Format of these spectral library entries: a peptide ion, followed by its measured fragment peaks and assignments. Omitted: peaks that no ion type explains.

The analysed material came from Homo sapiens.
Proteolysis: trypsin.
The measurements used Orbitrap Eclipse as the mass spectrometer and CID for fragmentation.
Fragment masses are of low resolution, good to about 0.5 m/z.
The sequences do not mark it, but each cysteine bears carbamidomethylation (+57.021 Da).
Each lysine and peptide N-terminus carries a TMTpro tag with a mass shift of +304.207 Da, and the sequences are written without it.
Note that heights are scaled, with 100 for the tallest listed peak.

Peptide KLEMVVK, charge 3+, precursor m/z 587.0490
369.21; 21 (b1++)
425.86; 100 (b2++)
451.35; 26 (y1)
452.29; 5 (y1 isotope)
550.45; 18 (y2)
555.95; 90 (b4++)
649.45; 56 (y3)
650.44; 11 (y3 isotope)
850.63; 8 (b2)
909.54; 49 (y5)
910.58; 16 (y5 isotope)
How sure: good

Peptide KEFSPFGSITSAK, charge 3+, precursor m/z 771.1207
451.38; 28 (y1)
507.33; 13 (b3++)
522.34; 26 (y2)
609.43; 45 (y3)
672.93; 48 (b6++)
701.48; 33 (b7++)
710.47; 100 (y4)
711.48; 18 (y4 isotope)
735.99; 48 (b8-H2O++)
737.50; 12 (b1)
745.08; 69 (b8++)
792.58; 44 (b9-H2O++)
801.40; 60 (b9++)
823.58; 26 (y5)
852.18; 55 (b10++)
886.61; 34 (b11-H2O++)
910.62; 10 (y6)
922.18; 30 (b12-H2O++)
967.60; 26 (y7)
1100.70; 15 (b4)
1211.74; 17 (y9)
How sure: firm

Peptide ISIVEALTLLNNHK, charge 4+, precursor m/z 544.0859
408.85; 45 (y4++)
443.37; 6 (y9+++)
451.35; 17 (y1)
452.34; 6 (y1 isotope)
465.38; 100 (y5++)
487.37; 12 (b2-H2O)
515.84; 53 (b7++)
521.88; 71 (y6++)
566.45; 44 (b8++)
572.34; 87 (y7++)
600.35; 6 (b3-H2O)
614.00; 91 (b9-H2O++)
618.45; 30 (b3)
623.01; 13 (b9++)
629.06; 59 (y8++)
664.65; 28 (y9++)
679.63; 31 (b10++)
717.54; 15 (b4)
729.14; 35 (y10++)
846.52; 7 (b5)
917.55; 9 (b6)
How sure: firm